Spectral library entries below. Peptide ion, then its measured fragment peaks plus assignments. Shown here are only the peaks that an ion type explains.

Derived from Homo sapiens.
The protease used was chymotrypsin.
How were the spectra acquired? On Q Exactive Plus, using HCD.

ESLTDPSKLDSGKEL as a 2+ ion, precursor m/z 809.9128
102.055 = 217 "a1";
173.128 = 672 "internal SL-CO";
186.124 = 182 "internal GK";
199.071 = 300 "b2-H2O";
201.123 = 790 "internal SL";
215.139 = 192 "internal LT";
217.082 = 473 "b2";
243.133 = 317 "y2-H2O";
258.145 = 192 "internal KE";
312.154 = 634 "b3-H2O";
313.186 = 221 "internal PSK";
330.165 = 400 "b3";
413.202 = 299 "b4-H2O";
431.211 = 133 "b4";
446.257 = 132 "y4";
528.227 = 146 "b5-H2O";
533.291 = 415 "y5";
537.292 = 285 "y10(2+)";
541.296 = 308 "internal PSKLD";
546.239 = 195 "b5";
645.329 = 189 "y12(2+)";
648.321 = 477 "y6";
701.868 = 291 "y13(2+)";
735.354 = 274 "b14-H2O(2+)";
744.364 = 506 "b14(2+)";
761.401 = 166 "y7";
800.903 = 569 "precursor-H2O(2+)";
953.491 = 147 "b9-H2O";
971.501 = 231 "b9";
1073.578 = 999 "y10";
1086.514 = 252 "b10";
1188.593 = 315 "y11";
1358.669 = 127 "b13"
ID confidence: 0.99

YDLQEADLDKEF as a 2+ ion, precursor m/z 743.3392
101.071 = 205 "immonium Q";
102.055 = 183 "immonium E";
120.081 = 544 "immonium F";
136.075 = 999 "immonium Y";
166.086 = 343 "y1";
251.102 = 248 "a2";
277.117 = 293 "y2-H2O";
279.097 = 814 "b2";
373.171 = 96 "internal DKE";
392.184 = 179 "b3";
423.224 = 197 "y3";
520.239 = 98 "b4";
538.248 = 116 "y4";
651.331 = 128 "y5";
766.351 = 151 "y6";
837.394 = 276 "y7";
948.422 = 145 "b8";
966.433 = 263 "y8";
1077.471 = 193 "y9-NH3"
ID confidence: 0.99